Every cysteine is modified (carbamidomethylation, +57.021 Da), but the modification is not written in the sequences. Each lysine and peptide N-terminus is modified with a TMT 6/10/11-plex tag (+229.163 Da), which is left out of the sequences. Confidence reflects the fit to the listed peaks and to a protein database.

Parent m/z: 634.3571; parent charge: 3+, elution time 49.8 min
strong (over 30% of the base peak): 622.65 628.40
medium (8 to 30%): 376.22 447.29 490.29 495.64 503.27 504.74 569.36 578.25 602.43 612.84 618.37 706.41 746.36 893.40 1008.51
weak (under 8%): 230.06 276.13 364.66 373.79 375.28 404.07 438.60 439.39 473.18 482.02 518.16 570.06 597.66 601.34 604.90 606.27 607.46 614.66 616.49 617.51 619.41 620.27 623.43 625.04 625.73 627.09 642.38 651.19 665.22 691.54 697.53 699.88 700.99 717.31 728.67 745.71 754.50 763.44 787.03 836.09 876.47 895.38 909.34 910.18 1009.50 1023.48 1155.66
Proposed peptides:
1) VSSPPPTIM[Oxidation]QQNK (prob. 99%)
Formula: C77[13C]8H143N19[15N]2O25S | Calculated monoisotopic mass: 1900.0494 Da | Mass error: +0.0 ppm | Matched intensity: 57% | Backbone bonds with an ion: 7 of 12 | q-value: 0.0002 | Protein: Tensin-1 (TNS1, Q9HBL0) | Measured neutral mass: 1900.049 Da
Assignments:
ion	m/z
y_1	376.22
y_2	490.29
y_3	618.37
y_4	746.36
y_5	893.40
y_5²⁺	447.29
y_10²⁺	699.88
y_12²⁺	787.03
b_3	503.27
b_8	1008.51
b_8²⁺	504.74
b_9	1155.66
b_9²⁺	578.25
b_11²⁺	706.41
b_12²⁺	763.44
y_3-NH3	601.34
b_9-H2O²⁺	569.36
precursor-H2O³⁺	628.40
y_3 13C	619.41
b_8 13C	1009.50

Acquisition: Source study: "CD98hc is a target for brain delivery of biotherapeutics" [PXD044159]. Species of origin: Homo sapiens. The protease used was trypsin. Spectra were acquired by CID fragmentation; the instrument was Orbitrap Fusion. MS2 resolution: low (0.5 m/z tolerance).